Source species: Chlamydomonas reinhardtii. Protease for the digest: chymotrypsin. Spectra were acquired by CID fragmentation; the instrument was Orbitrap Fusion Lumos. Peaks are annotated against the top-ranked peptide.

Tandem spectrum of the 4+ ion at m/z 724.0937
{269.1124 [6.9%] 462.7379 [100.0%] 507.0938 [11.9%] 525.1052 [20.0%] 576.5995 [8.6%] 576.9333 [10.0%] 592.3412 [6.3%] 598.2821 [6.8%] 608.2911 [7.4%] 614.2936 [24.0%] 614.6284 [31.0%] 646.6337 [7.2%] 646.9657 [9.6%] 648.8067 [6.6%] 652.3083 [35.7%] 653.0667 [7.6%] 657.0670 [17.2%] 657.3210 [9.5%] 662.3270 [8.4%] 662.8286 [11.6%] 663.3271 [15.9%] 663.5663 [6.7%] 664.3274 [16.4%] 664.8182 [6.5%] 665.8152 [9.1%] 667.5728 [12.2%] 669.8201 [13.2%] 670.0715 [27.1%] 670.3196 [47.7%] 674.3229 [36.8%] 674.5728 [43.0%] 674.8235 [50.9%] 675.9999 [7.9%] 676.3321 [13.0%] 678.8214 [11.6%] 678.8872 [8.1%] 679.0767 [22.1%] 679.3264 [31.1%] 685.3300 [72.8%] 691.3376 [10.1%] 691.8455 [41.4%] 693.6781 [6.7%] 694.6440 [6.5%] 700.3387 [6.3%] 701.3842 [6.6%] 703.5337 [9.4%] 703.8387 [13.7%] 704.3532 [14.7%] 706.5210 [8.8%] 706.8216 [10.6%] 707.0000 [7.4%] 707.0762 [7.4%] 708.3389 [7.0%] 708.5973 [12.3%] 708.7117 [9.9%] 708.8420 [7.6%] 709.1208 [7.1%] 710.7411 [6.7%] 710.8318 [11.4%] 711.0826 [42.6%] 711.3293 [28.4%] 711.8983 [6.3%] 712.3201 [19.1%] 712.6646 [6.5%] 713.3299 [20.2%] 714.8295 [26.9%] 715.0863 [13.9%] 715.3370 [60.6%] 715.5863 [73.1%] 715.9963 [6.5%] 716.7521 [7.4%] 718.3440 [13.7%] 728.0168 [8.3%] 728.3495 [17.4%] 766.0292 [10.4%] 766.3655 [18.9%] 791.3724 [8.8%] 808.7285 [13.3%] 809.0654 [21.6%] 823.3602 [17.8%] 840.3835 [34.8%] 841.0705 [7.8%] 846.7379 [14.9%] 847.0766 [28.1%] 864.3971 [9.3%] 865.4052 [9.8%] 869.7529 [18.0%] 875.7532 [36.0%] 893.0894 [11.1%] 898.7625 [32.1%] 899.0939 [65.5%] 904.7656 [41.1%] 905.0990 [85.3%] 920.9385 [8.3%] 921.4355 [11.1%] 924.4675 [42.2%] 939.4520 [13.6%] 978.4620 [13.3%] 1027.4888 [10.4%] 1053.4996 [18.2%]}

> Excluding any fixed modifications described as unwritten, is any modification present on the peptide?
Yes, list oxidation on M5 and oxidation on M14.

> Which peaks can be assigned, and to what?
b23 3+ iso1 (905.0990), b17 3+ (685.3300), b23 3+ (904.7656), b22 3+ (875.7532), b16 3+ (652.3083), y7 (840.3835), b15 3+ iso1 (614.6284), b21 3+ iso1 (847.0766), b15 3+ (614.2936), b20 3+ iso1 (809.0654), y6 (712.3201), b19 3+ iso1 (766.3655), y9 (1053.4996), y7-NH3 (823.3602), b18 3+ iso1 (728.3495), b5 (664.3274), b11 2+ iso2 (663.3271), b21 3+ (846.7379), y8 (939.4520), b20 3+ (808.7285), b11 2+ iso1 (662.8286), y8-H2O (921.4355), b19 3+ (766.0292), b17 2+ (1027.4888), b14 3+ iso1 (576.9333), b14 2+ (864.3971), b14 3+ (576.5995), b11 2+ (662.3270), b15 2+ (920.9385), b18 3+ (728.0168), y2 (269.1124), y5 (598.2821)

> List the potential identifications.
FRGRM[+15.9949]STKEVDEQM[+15.9949]LNVQNKNSSY
P(correct): 99%

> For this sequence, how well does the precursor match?
Expected m/z 724.0946; deviation -1.3 ppm.

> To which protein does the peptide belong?
Tubulin beta-1/beta-2 chain (TUBB1, P04690), residues 317 to 340.

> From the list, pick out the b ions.
b5, b11, b14, b15, b16, b17, b18, b19, b20, b21, b22 and b23.